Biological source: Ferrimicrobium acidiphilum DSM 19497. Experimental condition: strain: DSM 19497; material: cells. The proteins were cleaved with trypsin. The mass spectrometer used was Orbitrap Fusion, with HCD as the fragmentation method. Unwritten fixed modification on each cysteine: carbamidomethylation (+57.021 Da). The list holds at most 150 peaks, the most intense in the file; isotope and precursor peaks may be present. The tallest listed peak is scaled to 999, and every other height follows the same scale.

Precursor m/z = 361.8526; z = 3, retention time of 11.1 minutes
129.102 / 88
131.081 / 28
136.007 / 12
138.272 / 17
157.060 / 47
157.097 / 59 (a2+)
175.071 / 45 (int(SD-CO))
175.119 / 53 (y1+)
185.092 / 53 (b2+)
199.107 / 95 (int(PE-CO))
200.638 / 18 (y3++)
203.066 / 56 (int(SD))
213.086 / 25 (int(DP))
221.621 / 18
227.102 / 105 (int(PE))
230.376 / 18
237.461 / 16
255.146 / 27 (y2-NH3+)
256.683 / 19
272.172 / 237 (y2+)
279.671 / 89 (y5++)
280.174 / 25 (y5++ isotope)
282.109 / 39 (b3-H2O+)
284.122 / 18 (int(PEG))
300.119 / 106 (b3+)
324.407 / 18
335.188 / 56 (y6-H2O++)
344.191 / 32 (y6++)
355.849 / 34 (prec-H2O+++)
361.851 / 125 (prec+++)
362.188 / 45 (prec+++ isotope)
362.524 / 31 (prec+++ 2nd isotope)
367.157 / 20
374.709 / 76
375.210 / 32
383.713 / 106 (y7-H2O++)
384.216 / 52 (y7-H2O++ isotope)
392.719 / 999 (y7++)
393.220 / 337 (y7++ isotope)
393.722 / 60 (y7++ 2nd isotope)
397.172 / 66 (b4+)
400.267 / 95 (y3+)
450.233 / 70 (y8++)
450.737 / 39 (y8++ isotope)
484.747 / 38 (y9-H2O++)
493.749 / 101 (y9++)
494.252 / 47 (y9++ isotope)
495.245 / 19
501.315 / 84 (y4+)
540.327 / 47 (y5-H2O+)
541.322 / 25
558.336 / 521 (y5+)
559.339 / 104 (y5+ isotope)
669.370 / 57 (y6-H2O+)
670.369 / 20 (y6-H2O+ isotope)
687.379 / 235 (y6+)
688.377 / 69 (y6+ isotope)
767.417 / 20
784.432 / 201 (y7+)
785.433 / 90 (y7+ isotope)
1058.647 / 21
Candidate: PSDPEGTKPR
Assignment confidence: near certain
Competing matches: none found
Monoisotopic mass: 1082.5356 Da
Share of listed intensity explained: 91%
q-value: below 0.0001
Protein match: Phage tail sheath protein (FEAC_28460, A0A0D8FR14)
Location: 43-52
Measured neutral mass: 1082.536 Da
Peptide ends: one end was not made by the enzyme